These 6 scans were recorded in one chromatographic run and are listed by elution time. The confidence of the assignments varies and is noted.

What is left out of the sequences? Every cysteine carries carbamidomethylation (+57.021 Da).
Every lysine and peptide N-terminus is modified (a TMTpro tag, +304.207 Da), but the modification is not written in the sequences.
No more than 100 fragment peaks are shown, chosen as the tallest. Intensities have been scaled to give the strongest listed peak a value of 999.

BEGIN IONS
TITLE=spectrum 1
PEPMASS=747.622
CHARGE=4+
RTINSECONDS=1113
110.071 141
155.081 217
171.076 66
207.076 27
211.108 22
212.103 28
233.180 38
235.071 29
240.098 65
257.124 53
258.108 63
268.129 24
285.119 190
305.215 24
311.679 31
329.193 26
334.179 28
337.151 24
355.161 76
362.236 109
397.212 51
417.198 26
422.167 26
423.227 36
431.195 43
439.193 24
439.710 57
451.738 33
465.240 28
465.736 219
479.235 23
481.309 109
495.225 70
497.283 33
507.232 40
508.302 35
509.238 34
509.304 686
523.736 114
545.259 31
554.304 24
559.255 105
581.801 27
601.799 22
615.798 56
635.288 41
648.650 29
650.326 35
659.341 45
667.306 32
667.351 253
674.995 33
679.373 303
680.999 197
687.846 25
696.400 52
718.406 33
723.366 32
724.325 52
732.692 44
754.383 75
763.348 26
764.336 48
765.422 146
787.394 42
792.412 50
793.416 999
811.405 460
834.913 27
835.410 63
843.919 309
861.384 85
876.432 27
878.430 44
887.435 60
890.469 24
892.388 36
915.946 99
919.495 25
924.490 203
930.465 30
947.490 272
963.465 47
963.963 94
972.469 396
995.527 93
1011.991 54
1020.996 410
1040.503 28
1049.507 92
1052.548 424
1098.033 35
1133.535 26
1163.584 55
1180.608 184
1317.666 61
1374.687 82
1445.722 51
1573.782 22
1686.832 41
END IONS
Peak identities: 329.19 is y3+ | 497.28 is y5+ | 554.30 is y6+ | 667.35 is y7+ | 334.18 is y7++ | 754.38 is y8+ | 811.41 is y9+ | 924.49 is y10+ | 995.53 is y11+ | 1052.55 is y12+ | 1180.61 is y13+ | 1317.67 is y14+ | 659.34 is y14++ | 1374.69 is y15+ | 687.85 is y15++ | 1445.72 is y16+ | 723.37 is y16++ | 1573.78 is y18+ | 787.39 is y18++ | 1686.83 is y19+ | 843.92 is y19++ | 887.44 is y20++ | 915.95 is y21++ | 972.47 is y22++ | 648.65 is y22+++ | 1021.00 is y23++ | 681.00 is y23+++ | 1049.51 is y24++ | 1098.03 is y25++ | 362.24 is b1+ | 509.30 is b2+ | 679.37 is b4+ | 793.42 is b5+ | 890.47 is b6+ | 947.49 is b7+ | 650.33 is y7-NH3+ | 1163.58 is y13-NH3+ | 581.80 is y13-H2O++ | 834.91 is y19-H2O++ | 835.41 is y19-NH3++ | 878.43 is y20-H2O++ | 963.47 is y22-H2O++ | 963.96 is y22-NH3++ | 1011.99 is y23-H2O++ | 1040.50 is y24-H2O++ | 930.47 is b7-NH3+ | 481.31 is a2+ | 765.42 is a5+ | 919.50 is a7+ | 155.08 is int(PG) | 171.08 is int(P(+15.99)G) | 211.11 is int(PP(+15.99)) | 212.10 is int(NP) | 240.10 is int(P(+15.99)GS-H2O) | 257.12 is int(QGA) | 258.11 is int(P(+15.99)GS) | 268.13 is int(GPP(+15.99)) | 285.12 is int(P(+15.99)GN) | 355.16 is int(PP(+15.99)GS) | 439.19 is int(P(+15.99)GNPG) | 507.23 is int(P(+15.99)GAAGH) | 509.24 is int(PGPP(+15.99)GS) | 110.07 is Imm-H | 305.22 is tag ion
Peptide call: GFP(+15.99)GNPGPP(+15.99)GSP(+15.99)GAAGHQGAIGSP(+15.99)GPAGPR (confidence 0.75)

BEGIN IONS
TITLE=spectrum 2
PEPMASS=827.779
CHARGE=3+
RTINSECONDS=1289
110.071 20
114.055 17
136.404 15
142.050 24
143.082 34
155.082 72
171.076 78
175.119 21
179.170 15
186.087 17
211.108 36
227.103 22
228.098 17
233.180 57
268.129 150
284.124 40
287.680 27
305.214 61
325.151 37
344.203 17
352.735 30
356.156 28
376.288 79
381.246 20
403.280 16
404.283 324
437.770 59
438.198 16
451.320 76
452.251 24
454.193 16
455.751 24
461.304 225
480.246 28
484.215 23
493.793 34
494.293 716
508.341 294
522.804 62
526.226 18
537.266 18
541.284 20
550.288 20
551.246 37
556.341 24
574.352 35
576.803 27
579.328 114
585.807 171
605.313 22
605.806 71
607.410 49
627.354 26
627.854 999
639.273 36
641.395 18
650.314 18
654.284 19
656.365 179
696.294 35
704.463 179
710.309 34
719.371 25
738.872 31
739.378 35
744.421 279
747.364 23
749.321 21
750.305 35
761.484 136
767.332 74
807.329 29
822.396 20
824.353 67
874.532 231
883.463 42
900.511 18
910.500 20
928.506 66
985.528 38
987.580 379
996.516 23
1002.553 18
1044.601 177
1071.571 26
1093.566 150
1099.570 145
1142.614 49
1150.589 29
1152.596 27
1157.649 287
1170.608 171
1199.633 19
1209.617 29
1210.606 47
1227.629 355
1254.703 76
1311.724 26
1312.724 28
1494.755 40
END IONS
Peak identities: 451.32 is y1+ | 508.34 is y2+ | 607.41 is y3+ | 704.46 is y4+ | 352.74 is y4++ | 761.48 is y5+ | 381.25 is y5++ | 874.53 is y6+ | 437.77 is y6++ | 987.58 is y7+ | 494.29 is y7++ | 1044.60 is y8+ | 522.80 is y8++ | 1157.65 is y9+ | 579.33 is y9++ | 1254.70 is y10+ | 627.85 is y10++ | 1311.72 is y11+ | 656.37 is y11++ | 404.28 is b1+ | 461.30 is b2+ | 574.35 is b3+ | 744.42 is b5+ | 928.51 is b7+ | 985.53 is b8+ | 1099.57 is b9+ | 1170.61 is b10+ | 1227.63 is b11+ | 1494.76 is b14+ | 556.34 is b3-H2O+ | 910.50 is b7-H2O+ | 1152.60 is b10-H2O+ | 1209.62 is b11-H2O+ | 1210.61 is b11-NH3+ | 376.29 is a1+ | 900.51 is a7+ | 1071.57 is a9+ | 1142.61 is a10+ | 1199.63 is a11+ | 143.08 is int(GP(+15.99)-CO) | 155.08 is int(GP) | 171.08 is int(GP(+15.99)) | 186.09 is int(NA) | 211.11 is int(PP(+15.99)) | 227.10 is int(P(+15.99)P(+15.99)) | 268.13 is int(P(+15.99)GP) | 284.12 is int(GP(+15.99)P(+15.99)) | 325.15 is int(GPP(+15.99)G) | 356.16 is int(PSGN) | 454.19 is int(P(+15.99)GP(+15.99)P(+15.99)G) | 480.25 is int(P(+15.99)P(+15.99)GPV) | 484.22 is int(PSGNAG) | 526.23 is int(P(+15.99)GPSGN) | 537.27 is int(P(+15.99)P(+15.99)GPVG) | 551.25 is int(PP(+15.99)GP(+15.99)P(+15.99)G) | 305.21 is tag ion | 1312.72 is y11+ M+1
Peptide call: VGP(+15.99)P(+15.99)GPSGNAGPP(+15.99)GP(+15.99)P(+15.99)GPVGK (confidence 0.75)

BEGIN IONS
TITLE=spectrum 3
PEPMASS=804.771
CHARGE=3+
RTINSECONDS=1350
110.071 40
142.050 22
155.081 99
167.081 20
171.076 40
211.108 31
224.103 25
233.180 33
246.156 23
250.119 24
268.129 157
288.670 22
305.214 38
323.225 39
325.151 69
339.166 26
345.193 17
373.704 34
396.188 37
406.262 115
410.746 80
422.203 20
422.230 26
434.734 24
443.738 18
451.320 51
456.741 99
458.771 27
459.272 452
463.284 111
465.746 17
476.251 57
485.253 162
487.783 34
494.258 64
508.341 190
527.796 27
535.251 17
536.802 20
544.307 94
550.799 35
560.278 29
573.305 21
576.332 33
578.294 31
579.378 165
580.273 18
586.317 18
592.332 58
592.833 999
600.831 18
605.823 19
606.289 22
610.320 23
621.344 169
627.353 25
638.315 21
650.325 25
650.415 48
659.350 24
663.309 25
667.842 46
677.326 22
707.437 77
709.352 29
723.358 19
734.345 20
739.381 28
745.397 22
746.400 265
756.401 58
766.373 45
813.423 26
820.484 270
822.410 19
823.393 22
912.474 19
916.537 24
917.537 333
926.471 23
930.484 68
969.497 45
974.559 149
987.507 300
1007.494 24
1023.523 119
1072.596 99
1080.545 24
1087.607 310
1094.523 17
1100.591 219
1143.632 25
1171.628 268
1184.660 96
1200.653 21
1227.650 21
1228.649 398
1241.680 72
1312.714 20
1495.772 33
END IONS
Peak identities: 451.32 is y1+ | 508.34 is y2+ | 579.38 is y3+ | 650.42 is y4+ | 707.44 is y5+ | 820.48 is y6+ | 410.75 is y6++ | 917.54 is y7+ | 459.27 is y7++ | 974.56 is y8+ | 487.78 is y8++ | 1087.61 is y9+ | 544.31 is y9++ | 1184.66 is y10+ | 592.83 is y10++ | 1241.68 is y11+ | 621.34 is y11++ | 1312.71 is y12+ | 406.26 is b1+ | 463.28 is b2+ | 576.33 is b3+ | 746.40 is b5+ | 930.48 is b7+ | 987.51 is b8+ | 1100.59 is b9+ | 1171.63 is b10+ | 1228.65 is b11+ | 1495.77 is b14+ | 912.47 is b7-H2O+ | 969.50 is b8-H2O+ | 1072.60 is a9+ | 1143.63 is a10+ | 1200.65 is a11+ | 155.08 is int(GP) | 171.08 is int(GP(+15.99)) | 211.11 is int(PP(+15.99)) | 268.13 is int(P(+15.99)GP) | 325.15 is int(GPP(+15.99)G) | 339.17 is int(AGPP(+15.99)) | 535.25 is int(PP(+15.99)GPP(+15.99)G) | 305.21 is tag ion
Peptide call: TGP(+15.99)P(+15.99)GPSGIAGPP(+15.99)GPP(+15.99)GAAGK (confidence 0.75)

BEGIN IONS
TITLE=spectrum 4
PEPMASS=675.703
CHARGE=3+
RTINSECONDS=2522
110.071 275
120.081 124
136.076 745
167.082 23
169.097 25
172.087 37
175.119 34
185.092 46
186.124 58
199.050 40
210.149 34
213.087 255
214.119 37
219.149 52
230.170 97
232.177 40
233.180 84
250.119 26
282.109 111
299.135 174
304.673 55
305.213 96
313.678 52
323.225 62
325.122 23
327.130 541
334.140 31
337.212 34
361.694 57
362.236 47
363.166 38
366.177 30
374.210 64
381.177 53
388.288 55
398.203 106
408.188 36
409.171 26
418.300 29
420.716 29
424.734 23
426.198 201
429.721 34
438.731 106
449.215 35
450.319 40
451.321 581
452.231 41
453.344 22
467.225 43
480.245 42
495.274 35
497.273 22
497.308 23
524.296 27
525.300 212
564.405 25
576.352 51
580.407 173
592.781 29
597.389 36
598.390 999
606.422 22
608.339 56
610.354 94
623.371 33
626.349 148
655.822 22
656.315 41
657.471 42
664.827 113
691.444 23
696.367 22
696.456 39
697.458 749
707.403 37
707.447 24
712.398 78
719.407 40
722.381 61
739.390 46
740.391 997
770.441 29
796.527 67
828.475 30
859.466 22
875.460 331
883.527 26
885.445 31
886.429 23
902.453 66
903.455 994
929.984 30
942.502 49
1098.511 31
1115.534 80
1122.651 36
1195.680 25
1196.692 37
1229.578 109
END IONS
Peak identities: 451.32 is y1+ | 598.39 is y2+ | 697.46 is y3+ | 796.53 is y4+ | 1122.65 is y7+ | 362.24 is b1+ | 525.30 is b2+ | 626.35 is b3+ | 740.39 is b4+ | 903.46 is b5+ | 1115.53 is b7+ | 1229.58 is b8+ | 608.34 is b3-H2O+ | 722.38 is b4-H2O+ | 885.45 is b5-H2O+ | 886.43 is b5-NH3+ | 1098.51 is b7-NH3+ | 497.31 is a2+ | 712.40 is a4+ | 875.46 is a5+ | 185.09 is int(PD-CO) | 186.12 is int(NV-CO) | 213.09 is int(PD) | 214.12 is int(NV) | 327.13 is int(PDN) | 426.20 is int(PDNV) | 120.08 is Imm-F | 136.08 is Imm-Y | 305.21 is tag ion
Peptide call: GYTNYPDNVVFK (confidence 0.99)
Modified residues: only the fixed ones
Chemical formula: C82[13C]14H143N17[15N]4O26
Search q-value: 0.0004

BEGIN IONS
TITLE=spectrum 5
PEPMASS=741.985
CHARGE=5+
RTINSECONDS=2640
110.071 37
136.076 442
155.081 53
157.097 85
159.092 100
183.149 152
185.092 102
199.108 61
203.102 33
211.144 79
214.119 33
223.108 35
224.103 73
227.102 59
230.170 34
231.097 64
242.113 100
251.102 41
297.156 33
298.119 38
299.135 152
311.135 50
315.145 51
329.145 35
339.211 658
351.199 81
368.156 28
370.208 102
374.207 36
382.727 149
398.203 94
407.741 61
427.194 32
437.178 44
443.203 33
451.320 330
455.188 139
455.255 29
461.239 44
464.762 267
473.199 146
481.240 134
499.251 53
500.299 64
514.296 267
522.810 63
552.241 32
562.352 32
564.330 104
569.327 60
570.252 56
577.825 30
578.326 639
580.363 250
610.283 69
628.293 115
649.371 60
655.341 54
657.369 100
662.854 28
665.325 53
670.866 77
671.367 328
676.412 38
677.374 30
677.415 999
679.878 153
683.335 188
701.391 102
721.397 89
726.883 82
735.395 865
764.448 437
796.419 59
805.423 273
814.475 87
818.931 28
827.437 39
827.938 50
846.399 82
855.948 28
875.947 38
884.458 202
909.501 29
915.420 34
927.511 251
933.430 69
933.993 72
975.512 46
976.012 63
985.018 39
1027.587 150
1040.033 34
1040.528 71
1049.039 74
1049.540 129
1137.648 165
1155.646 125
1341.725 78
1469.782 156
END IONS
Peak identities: 451.32 is y1+ | 580.36 is y2+ | 677.42 is y3+ | 339.21 is y3++ | 764.45 is y4+ | 382.73 is y4++ | 933.99 is y13++ | 562.35 is y2-H2O+ | 224.10 is int(GSP-H2O) | 242.11 is int(GSP) | 461.24 is int(FAEL) | 136.08 is Imm-Y | 159.09 is Imm-W
Peptide call: VPMNGFAELYGSNGPQLFTIEQWGSPEK via the M+1 peak (confidence 0.60)

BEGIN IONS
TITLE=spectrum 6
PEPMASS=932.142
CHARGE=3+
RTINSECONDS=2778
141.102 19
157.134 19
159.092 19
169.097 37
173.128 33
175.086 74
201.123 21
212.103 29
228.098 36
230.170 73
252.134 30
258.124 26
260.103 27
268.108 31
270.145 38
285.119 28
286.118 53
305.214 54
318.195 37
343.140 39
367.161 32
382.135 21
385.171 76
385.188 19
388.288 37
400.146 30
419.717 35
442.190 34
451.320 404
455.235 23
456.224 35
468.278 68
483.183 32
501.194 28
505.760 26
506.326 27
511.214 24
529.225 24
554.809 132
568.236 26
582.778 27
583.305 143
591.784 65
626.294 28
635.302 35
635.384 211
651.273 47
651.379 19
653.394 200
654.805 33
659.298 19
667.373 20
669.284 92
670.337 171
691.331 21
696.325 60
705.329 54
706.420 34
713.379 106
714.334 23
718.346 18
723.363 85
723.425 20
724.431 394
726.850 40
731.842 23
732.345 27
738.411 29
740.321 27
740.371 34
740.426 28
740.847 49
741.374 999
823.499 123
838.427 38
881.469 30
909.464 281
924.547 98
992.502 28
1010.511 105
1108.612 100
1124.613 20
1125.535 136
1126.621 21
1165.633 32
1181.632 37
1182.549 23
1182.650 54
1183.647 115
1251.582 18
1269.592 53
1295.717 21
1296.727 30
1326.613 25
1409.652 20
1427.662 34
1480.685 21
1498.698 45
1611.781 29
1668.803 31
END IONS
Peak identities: 451.32 is y1+ | 740.43 is y3+ | 1126.62 is y6+ | 1183.65 is y7+ | 1296.73 is y8+ | 468.28 is b1+ | 583.31 is b2+ | 670.34 is b3+ | 741.37 is b4+ | 838.43 is b5+ | 909.46 is b6+ | 1010.51 is b7+ | 1125.54 is b8+ | 1269.59 is b10+ | 1326.61 is b11+ | 1427.66 is b12+ | 1498.70 is b13+ | 1611.78 is b14+ | 1668.80 is b15+ | 651.38 is y2-H2O+ | 1108.61 is y6-H2O+ | 554.81 is y6-H2O++ | 1165.63 is y7-H2O+ | 723.36 is b4-H2O+ | 992.50 is b7-H2O+ | 1251.58 is b10-H2O+ | 1409.65 is b12-H2O+ | 1480.69 is b13-H2O+ | 713.38 is a4+ | 881.47 is a6+ | 141.10 is int(AP-CO) | 169.10 is int(AP) | 173.13 is int(TV-CO) | 201.12 is int(TV) | 252.13 is int(PAT-H2O) | 270.15 is int(PAT) | 385.17 is int(PATD) | 442.19 is int(PATDG) | 529.23 is int(PATDGS) | 159.09 is Imm-W | 305.21 is tag ion
Peptide call: YDSAPATDGSGTALGWTVAW(+31.99)K (confidence 0.90)
Modified residues: dioxidation on W20
Chemical formula: C113[13C]14H190N26[15N]4O40
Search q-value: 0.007

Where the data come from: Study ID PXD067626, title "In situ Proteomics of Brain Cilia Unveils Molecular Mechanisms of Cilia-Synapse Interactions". The material is from Mus musculus. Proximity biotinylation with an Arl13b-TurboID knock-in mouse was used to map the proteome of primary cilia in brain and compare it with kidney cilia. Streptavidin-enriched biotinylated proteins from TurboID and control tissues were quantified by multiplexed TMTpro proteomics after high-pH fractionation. The sample: extract: streptavidin-enriched biotinylated proteins; fraction: fraction 6. The digesting enzyme was trypsin. Ions fragmented via HCD.